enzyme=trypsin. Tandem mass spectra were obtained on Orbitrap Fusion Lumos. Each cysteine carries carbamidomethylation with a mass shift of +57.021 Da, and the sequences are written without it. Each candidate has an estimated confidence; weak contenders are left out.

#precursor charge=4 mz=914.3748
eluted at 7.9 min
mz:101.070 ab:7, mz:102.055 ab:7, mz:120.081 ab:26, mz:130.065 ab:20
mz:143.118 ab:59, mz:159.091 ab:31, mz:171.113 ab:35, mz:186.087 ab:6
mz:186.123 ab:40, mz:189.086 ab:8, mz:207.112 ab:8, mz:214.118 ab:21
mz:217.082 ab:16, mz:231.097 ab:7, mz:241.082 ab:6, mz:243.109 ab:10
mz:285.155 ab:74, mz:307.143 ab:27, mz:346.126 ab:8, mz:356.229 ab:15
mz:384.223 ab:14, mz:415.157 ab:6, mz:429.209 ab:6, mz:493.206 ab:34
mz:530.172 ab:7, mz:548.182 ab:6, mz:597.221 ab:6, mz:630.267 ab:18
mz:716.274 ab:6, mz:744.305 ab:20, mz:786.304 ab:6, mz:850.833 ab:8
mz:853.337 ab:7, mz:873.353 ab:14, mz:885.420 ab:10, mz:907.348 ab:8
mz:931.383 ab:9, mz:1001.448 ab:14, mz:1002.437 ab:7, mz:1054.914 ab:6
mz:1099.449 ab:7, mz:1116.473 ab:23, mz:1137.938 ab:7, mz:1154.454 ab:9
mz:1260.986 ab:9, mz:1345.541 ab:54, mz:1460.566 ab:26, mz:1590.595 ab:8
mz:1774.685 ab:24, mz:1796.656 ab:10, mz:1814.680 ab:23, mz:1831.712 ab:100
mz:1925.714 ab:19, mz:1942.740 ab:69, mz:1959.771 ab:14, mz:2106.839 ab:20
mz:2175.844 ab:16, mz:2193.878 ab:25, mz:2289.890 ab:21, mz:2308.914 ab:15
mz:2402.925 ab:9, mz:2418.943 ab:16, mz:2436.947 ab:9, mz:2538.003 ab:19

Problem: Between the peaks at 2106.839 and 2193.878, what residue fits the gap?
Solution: Measured gap 87.039 versus residue mass 87.032: a match to serine (S).

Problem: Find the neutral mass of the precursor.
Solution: Take the m/z, subtract 1.00728, multiply what remains by 4, and you get 3653.470 Da.

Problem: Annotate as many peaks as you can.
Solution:
307.143,y2 +CK
493.206,y4 +GE
630.267,y5 +H
744.305,y6 +N
873.353,y7 +E
1001.448,y8 +K
1116.473,y9 +D
1345.541,y12 +GGD
1460.566,y13 +D
1774.685,y16 +GQE
1831.712,y17 +G
1959.771,y18 +Q
2106.839,y19 +F
2193.878,y20 +S
1154.454,y21 2+ +N
2436.947,y22 +E
2538.003,y23 +T
171.113,b2 +AV
285.155,b3 +N
384.223,b4 +V
786.304,y14-H2O 2+
850.833,y15-NH3 2+
1814.680,y17-NH3
907.348,y17-H2O 2+
1942.740,y18-NH3
2175.844,y20-H2O
2289.890,y21-H2O
2418.943,y22-H2O
1260.986,y23-NH3 2+
143.118,a2
356.229,a4
186.087,internal QG
186.123,internal VN-CO
189.086,internal SE-CO
214.118,internal VN
217.082,internal SE
231.097,internal TE
243.109,internal QGG
346.126,internal SEE
101.070,Imm-Q
102.055,Imm-E
120.081,Imm-F
159.091,Imm-W

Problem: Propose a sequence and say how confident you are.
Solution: AVNVSEESDWTENSFQGGQEDGGDDKENHGECK
Estimated probability: 0.99